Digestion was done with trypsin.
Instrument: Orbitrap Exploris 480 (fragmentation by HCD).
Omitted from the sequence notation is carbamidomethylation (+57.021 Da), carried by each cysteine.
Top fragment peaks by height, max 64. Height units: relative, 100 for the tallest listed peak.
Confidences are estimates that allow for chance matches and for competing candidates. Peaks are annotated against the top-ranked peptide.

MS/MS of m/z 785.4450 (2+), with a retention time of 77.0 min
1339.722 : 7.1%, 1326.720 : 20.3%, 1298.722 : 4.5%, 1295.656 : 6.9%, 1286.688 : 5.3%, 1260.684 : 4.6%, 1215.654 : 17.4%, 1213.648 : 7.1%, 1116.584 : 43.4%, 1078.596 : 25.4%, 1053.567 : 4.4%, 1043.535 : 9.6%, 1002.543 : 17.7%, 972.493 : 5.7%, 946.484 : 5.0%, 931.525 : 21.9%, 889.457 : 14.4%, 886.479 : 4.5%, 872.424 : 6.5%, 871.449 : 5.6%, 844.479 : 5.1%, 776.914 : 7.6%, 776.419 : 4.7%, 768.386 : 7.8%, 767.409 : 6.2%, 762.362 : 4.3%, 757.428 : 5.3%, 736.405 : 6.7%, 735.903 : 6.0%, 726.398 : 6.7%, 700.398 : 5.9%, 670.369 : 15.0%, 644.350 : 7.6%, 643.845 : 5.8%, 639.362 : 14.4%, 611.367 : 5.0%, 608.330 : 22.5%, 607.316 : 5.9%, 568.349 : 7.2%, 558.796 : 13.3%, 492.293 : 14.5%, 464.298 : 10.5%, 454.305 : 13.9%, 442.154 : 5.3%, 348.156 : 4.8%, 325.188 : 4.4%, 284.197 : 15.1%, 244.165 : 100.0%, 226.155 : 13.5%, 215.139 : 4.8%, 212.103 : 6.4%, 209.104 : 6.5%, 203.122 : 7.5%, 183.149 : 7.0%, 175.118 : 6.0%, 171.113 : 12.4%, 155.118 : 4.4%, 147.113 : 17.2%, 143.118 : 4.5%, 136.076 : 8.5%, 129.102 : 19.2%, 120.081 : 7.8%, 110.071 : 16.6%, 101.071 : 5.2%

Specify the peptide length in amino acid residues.
It contains 14 residues.

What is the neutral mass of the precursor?
1568.875 Da, the result of (m/z minus 1.00728) times 2.

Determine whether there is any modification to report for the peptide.
Nope.

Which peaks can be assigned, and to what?
y1 at 147.113 | y2 at 244.165 | y4 at 454.305 | y5 at 568.349 | y8 at 931.525 | y9 at 1078.596 | y10 at 1215.654 | y10²⁺ at 608.330 | y11 at 1286.688 | y11²⁺ at 643.845 | y12²⁺ at 700.398 | y13²⁺ at 735.903 | b2 at 171.113 | b3 at 284.197 | b5 at 492.293 | b6 at 639.362 | b7 at 726.398 | b8 at 889.457 | b9 at 1002.543 | b10 at 1116.584 | b10²⁺ at 558.796 | b11 at 1213.648 | b11²⁺ at 607.316 | b12 at 1326.720 | y1-H2O at 129.102 | y2-H2O at 226.155 | b8-H2O at 871.449 | a2 at 143.118 | a5 at 464.298 | a6 at 611.367 | a12 at 1298.722 | int(AH) at 209.104 | int(NP) at 212.103 | int(INP) at 325.188 | Imm-H at 110.071 | Imm-F at 120.081 | Imm-Y at 136.076 | y11²⁺+i at 644.350 | y13²⁺+i at 736.405

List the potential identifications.
VALAHFSYINPLPK
Confidence: 99%
Other contenders: none close

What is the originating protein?
2-oxoacid:acceptor oxidoreductase, alpha subunit (HMPREF2531_03679, A0A139L265, Bacteroides intestinalis), residues 541 to 554 (shared; other genes: 5).